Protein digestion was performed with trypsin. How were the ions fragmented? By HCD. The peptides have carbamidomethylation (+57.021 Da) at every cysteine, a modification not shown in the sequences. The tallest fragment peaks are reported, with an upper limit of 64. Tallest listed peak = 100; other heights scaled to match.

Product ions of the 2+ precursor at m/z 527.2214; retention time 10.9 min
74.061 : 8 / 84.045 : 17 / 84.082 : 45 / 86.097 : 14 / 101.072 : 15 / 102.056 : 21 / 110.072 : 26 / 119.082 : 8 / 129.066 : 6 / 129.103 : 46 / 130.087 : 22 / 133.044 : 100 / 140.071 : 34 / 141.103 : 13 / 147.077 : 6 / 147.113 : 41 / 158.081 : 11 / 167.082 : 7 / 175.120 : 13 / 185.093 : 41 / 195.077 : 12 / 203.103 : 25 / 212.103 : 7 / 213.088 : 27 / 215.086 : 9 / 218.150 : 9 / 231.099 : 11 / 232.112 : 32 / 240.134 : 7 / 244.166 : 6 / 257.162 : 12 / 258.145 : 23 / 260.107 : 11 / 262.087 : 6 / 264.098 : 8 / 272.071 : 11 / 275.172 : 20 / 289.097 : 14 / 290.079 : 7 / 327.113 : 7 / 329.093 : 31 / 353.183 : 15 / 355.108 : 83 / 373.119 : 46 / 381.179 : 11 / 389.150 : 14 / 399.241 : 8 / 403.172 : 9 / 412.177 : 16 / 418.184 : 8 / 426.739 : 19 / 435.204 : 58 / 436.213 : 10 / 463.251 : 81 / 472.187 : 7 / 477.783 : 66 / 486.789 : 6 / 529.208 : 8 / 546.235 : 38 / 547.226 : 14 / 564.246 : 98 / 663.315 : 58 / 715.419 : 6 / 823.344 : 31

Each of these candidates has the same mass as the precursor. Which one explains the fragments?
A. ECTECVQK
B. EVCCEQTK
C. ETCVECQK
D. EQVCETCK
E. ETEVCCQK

Pick C, ETCVECQK.

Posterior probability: 99%
Matched peaks: 74.061: T immonium | 84.045: E-18 immonium | 84.082: K-17 immonium | 101.072: Q immonium | 102.056: a1 | 129.103: y1-18 | 130.087: y1-17 | 133.044: C(cam) immonium | 147.113: y1 | 203.103: a2 | 213.088: b2-18 | 231.099: b2 | 257.162: y2-18 | 258.145: y2-17 | 275.172: y2 | 373.119: b3-18 | 389.150: internal CVE | 403.172: y6-18^2 | 412.177: y6^2 | 435.204: y3 | 472.187: b4-18 | 546.235: y4-18 | 564.246: y4 | 663.315: y5 | 823.344: y6